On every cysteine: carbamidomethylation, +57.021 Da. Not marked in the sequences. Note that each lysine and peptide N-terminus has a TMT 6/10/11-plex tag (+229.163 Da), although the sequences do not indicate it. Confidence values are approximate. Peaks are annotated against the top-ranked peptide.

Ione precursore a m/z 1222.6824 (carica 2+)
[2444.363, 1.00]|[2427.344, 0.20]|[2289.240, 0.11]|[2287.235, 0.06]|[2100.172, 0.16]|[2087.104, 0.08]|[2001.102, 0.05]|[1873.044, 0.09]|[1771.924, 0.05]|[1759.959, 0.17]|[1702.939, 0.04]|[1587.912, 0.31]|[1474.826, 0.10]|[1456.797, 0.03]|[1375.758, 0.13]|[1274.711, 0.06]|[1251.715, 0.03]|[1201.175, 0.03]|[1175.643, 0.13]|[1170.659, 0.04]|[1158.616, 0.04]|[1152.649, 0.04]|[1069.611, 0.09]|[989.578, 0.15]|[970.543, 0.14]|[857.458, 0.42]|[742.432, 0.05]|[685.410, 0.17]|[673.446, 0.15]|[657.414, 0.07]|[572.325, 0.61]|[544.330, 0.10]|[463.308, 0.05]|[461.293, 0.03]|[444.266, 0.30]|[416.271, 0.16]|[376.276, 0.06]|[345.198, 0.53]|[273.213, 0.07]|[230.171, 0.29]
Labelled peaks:
- whole tag, 230.171
- b1, 345.198
- y1, 376.276
- a2, 416.271
- b2, 444.266
- y2, 463.308
- a3, 544.330
- b3, 572.325
- a4, 657.414
- y4, 673.446
- b4, 685.410
- b5, 742.432
- b6, 857.458
- b7, 970.543
- y6, 989.578
- b8, 1069.611
- b9-H2O, 1152.649
- y8-NH3, 1158.616
- b9, 1170.659
- y8, 1175.643
- b10-H2O, 1251.715
- y9, 1274.711
- y10, 1375.758
- y11, 1474.826
- y12, 1587.912
- y13, 1702.939
- y14, 1759.959
- b14, 1771.924
- y15, 1873.044
- y16, 2001.102
- y17, 2100.172
- precursor, 2444.363
Proposed sequence: DVQIGDIVTVGECRPLSK
Match confidence: 0.99
Formula: C100[13C]8H184N26[15N]2O33S
Mass error: -0.3 ppm
Explained intensity: 90%
Backbone bonds with an ion: 14 of 17
From protein: Small ribosomal subunit protein uS17 (RPS11, P62280)
Location: 119-136
Neutral mass: 2443.350 Da
Residues the ladder does not order: G11-E12, C13-R14, P15-L16

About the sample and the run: organism=Homo sapiens. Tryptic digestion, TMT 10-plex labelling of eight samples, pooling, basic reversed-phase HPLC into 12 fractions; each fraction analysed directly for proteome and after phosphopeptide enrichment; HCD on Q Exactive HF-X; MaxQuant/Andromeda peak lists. Experimental condition: strain: iPSC line with NKX2-1 GFP and SFTPC tdTomato reporters; material: iPSC-derived alveolar epithelial type 2 cells; genotype: doxycycline-inducible KRAS G12D in AAVS1; extract: whole proteome; tmt mix: doxycycline vs vehicle. Protein cleavage by trypsin. MS used: Q Exactive HF-X. Fragments with a clear isotope pattern were recalculated as singly charged ions.